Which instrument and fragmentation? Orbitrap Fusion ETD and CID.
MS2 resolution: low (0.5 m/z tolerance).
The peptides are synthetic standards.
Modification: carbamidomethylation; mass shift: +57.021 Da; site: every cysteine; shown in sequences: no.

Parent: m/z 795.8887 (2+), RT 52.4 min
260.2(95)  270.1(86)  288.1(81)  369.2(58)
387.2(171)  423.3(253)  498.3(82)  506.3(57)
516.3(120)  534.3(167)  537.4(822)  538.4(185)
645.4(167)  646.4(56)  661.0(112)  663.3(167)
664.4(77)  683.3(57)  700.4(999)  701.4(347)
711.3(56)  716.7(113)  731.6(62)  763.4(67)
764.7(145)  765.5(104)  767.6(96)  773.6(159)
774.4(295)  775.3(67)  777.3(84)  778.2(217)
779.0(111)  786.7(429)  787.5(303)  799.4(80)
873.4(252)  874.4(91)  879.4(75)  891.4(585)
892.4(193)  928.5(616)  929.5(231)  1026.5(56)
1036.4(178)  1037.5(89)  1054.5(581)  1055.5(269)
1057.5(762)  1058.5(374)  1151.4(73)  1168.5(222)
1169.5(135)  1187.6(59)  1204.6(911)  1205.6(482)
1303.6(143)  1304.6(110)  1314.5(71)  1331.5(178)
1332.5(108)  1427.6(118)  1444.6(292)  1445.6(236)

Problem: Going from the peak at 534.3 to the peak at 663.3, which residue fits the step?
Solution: The spacing comes out at 129.0. That corresponds to glutamate (E), residue mass 129.0.

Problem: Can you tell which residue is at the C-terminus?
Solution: It is lysine (K).

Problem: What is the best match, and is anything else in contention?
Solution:
  GTEVFEEVYNYLK, 0.99

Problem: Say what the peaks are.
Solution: 700.4 [y5], 1204.6 [y9], 537.4 [y4], 1057.5 [y8], 928.5 [y7], 891.4 [b8], 1054.5 [b9], 1205.6 [y9+i], 786.7 [precursor-H2O(2+)], 1058.5 [y8+i], 701.4 [y5+i], 774.4 [b7-H2O], 1444.6 [b12], 1055.5 [b9+i], 423.3 [y3], 873.4 [b8-H2O], 1445.6 [b12+i], 929.5 [y7+i], 1168.5 [b10], 892.4 [b8+i], 538.4 [y4+i], 1036.4 [b9-H2O], 1331.5 [b11], 387.2 [b4], 663.3 [b6], 534.3 [b5], 645.4 [b6-H2O], 1303.6 [y10], 1169.5 [b10+i], 516.3 [b5-H2O], 1427.6 [b12-NH3], 1304.6 [y10+i], 1332.5 [b11+i], 767.6 [y12(2+)], 260.2 [y2], 874.4 [b8-H2O+i], 1037.5 [b9-H2O+i], 270.1 [b3-H2O], 288.1 [b3], 799.4 [y6], 664.4 [b6+i], 1151.4 [b10-NH3], 1314.5 [b11-NH3], 1187.6 [y9-NH3], 369.2 [b4-H2O], 683.3 [y5-NH3], 506.3 [a5], 646.4 [b6-H2O+i], 1026.5 [a9]

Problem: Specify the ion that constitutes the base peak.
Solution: The ion y5 gives the peak at m/z 700.4; it corresponds to the last 5 residues (YNYLK), charge 1+.